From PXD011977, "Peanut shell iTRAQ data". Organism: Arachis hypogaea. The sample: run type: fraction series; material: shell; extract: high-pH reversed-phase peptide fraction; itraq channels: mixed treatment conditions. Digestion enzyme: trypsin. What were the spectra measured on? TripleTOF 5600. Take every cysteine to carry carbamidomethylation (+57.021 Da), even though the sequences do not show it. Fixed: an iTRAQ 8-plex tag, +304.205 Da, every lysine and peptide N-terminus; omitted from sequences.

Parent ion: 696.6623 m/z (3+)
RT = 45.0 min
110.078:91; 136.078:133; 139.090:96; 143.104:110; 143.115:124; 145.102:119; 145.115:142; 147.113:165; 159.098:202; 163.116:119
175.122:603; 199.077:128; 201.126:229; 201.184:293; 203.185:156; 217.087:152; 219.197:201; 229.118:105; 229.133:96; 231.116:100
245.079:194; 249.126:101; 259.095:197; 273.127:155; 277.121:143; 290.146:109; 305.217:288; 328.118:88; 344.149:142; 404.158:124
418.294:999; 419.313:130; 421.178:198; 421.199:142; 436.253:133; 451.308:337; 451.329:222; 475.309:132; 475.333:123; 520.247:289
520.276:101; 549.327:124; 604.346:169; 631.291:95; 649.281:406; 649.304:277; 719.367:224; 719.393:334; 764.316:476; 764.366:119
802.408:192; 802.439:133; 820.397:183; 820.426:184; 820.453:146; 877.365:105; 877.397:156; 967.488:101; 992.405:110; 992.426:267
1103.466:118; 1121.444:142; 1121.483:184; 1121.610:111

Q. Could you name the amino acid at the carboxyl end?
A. Arginine, symbol R.

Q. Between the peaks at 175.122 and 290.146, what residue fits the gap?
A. The interval measures 115.024 and matches aspartate (D), residue mass 115.027.

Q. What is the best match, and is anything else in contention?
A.
1. IGEDTFEDLDEVMDR [99%]

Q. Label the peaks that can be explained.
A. 175.122 (y1) | 290.146 (y2) | 404.158 (y3-NH3) | 418.294 (b1) | 421.178 (y3) | 475.309 (b2) | 520.247 (y4) | 604.346 (b3) | 631.291 (y5-H2O) | 649.304 (y5) | 719.393 (b4) | 764.316 (y6) | 802.439 (b5-H2O) | 820.426 (b5) | 877.397 (y7) | 967.488 (b6) | 992.426 (y8) | 1103.466 (y9-H2O) | 1121.483 (y9)

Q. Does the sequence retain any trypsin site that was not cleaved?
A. It has none.

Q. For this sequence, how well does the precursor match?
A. Referenced to the computed m/z of 696.6630, the error is -1.0 ppm.